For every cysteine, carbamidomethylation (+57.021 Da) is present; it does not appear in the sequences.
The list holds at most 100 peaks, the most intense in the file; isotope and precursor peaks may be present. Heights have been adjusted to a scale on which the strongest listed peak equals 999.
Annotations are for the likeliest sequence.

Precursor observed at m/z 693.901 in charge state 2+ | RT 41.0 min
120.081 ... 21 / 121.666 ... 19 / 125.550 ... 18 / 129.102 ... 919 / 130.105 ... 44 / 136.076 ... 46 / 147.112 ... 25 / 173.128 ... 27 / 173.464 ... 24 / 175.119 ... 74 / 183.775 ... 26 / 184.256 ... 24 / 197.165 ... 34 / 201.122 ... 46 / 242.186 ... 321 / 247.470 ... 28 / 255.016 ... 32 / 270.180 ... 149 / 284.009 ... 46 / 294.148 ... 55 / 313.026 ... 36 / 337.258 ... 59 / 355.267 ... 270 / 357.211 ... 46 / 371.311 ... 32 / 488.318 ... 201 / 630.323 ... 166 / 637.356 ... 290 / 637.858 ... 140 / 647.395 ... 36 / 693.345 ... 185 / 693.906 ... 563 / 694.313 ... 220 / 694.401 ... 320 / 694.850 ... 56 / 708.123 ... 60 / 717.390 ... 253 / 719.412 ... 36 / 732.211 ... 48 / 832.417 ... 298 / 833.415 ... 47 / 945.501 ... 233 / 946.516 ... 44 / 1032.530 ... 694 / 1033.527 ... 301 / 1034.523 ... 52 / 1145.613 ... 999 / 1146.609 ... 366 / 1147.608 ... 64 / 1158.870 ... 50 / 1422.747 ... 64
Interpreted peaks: y1 (175.119) | y4 (488.318) | y6 (717.390) | y7 (832.417) | y8 (945.501) | y9 (1032.530) | y10 (1145.613) | y11^2+ (637.356) | b2 (242.186) | b3 (355.267) | b3-H2O (337.258) | int IS-CO (173.128) | int IS (201.122) | y11^2+ 13C (637.858) | y7 13C (833.415) | y9 13C (1033.527) | y9 13C2 (1034.523) | y10 13C (1146.609) | y10 13C2 (1147.608)
Assignment: IKISLDNDISIR
Match probability: 0.99
Other contenders: none
Formula: C60H107N17O20 | Calculated mass: 1385.7878 Da | Matched intensity: 58% | Protein match: Mucolipin-3 (MCOLN3, Q8TDD5) | Residues: 256-267 | Taxon: Homo sapiens | Precursor neutral mass: 1385.787 Da

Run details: Species sampled: Homo sapiens. Proteolytic enzyme: trypsin. Which fragmentation method? HCD.